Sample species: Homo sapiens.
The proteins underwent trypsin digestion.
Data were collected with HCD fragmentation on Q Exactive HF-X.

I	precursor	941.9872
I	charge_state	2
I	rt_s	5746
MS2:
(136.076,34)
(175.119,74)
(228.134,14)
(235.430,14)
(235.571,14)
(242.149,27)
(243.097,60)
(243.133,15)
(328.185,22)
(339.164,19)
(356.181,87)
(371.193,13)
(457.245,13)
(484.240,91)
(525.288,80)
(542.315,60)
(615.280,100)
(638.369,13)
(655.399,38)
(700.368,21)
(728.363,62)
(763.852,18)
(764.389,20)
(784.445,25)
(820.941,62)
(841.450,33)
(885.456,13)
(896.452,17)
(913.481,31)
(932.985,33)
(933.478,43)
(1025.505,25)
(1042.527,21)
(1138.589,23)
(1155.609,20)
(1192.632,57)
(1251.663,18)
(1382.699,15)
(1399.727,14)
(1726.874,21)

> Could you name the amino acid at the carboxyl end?
Arginine, i.e. R.

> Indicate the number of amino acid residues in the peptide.
Residue count: 16.

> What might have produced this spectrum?
[Acetyl]-AELQMLLEEEIPGGRR
Confidence: very strong, 99%

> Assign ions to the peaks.
y1 175.12; internal LQ 242.15; b2 243.10; internal EL 243.13; a3 328.19; b3 356.18; internal ELQ 371.19; y8^2 457.25; b4 484.24; y5-17 525.29; y5 542.32; b5 615.28; y6-17 638.37; y6 655.40; y12^2 700.37; b6 728.36; y7 784.45; y14^2 820.94; b7 841.45; y15^2 885.46; y8-17 896.45; y8 913.48; p-18^2 932.99; p-17^2 933.48; y9-17 1025.51; y9 1042.53; y10-17 1138.59; y10 1155.61; y11-17 1251.66; y12-17 1382.70; y12 1399.73

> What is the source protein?
Abl interactor 2 (ABI2, Q9NYB9), residues 2 to 17.